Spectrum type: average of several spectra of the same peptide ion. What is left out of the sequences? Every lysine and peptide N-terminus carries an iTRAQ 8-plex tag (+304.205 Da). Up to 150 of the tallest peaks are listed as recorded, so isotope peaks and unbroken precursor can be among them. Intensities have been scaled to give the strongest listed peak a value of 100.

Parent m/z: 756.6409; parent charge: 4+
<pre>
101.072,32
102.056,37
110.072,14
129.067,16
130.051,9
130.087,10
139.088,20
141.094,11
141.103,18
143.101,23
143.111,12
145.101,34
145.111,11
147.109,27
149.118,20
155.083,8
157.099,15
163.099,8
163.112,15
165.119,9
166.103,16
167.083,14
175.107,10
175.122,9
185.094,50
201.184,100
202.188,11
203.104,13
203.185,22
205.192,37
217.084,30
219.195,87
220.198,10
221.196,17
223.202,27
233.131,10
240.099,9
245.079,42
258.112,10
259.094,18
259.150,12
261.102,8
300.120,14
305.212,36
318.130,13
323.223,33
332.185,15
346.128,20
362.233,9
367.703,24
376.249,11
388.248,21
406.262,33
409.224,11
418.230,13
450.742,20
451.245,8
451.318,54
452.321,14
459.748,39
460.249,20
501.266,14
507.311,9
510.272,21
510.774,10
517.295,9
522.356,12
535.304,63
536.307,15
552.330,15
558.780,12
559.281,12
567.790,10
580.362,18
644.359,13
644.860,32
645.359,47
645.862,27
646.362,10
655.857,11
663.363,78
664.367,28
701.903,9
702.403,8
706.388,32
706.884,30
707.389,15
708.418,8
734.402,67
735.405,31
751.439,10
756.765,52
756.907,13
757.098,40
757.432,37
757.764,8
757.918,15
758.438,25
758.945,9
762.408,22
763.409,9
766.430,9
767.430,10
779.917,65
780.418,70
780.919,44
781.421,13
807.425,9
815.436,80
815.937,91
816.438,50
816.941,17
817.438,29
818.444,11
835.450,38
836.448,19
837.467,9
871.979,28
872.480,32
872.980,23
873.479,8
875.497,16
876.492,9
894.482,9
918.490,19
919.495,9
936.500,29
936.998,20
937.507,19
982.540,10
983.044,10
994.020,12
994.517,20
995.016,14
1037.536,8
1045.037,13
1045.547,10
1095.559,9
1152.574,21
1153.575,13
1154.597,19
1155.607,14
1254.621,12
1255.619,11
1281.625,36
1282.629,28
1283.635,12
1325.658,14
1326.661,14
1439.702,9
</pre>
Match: TEQATTTDELAFTRPYGEQEK (prob. 99%)
Modifications: only the fixed ones | Monoisotopic mass: 3022.5345 Da | Protein match: Malate synthase A (aceB, P08997) | Residues: 2-22 | Species: Escherichia coli
Labelled peaks:
101.072,Imm-Q
102.056,Imm-E
300.120,internal TTD-H2O
305.212,whole tag
318.130,internal TTD
346.128,internal TDE
406.262,b1
451.318,y1
452.321,y1 iso1
507.311,a2
517.295,b2-H2O
535.304,b2
536.307,b2 iso1
580.362,y2
645.359,b3-H2O
646.362,b3-H2O iso1
655.857,y8^2
663.363,b3
664.367,b3 iso1
706.388,y9^2
706.884,y9^2 iso1
707.389,y9^2 iso2
708.418,y3
734.402,b4
735.405,b4 iso1
779.917,y10^2
780.418,y10^2 iso1
780.919,y10^2 iso2
781.421,y10^2 iso3
815.436,y11^2
815.937,y11^2 iso1
816.438,y11^2 iso2
816.941,y11^2 iso3
835.450,b5
836.448,b5 iso1
837.467,y4
871.979,y12^2
872.480,y12^2 iso1
872.980,y12^2 iso2
873.479,y12^2 iso3
894.482,y5
918.490,b6-H2O
919.495,b6-H2O iso1
936.500,b6
937.507,b6 iso1
994.020,y14^2
994.517,y14^2 iso1
995.016,y14^2 iso2
1037.536,b7
1152.574,b8
1153.575,b8 iso1
1154.597,y7
1155.607,y7 iso1
1281.625,b9
1282.629,b9 iso1
1283.635,b9 iso2

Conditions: The sample material stems from Escherichia coli. Fragmentation = HCD.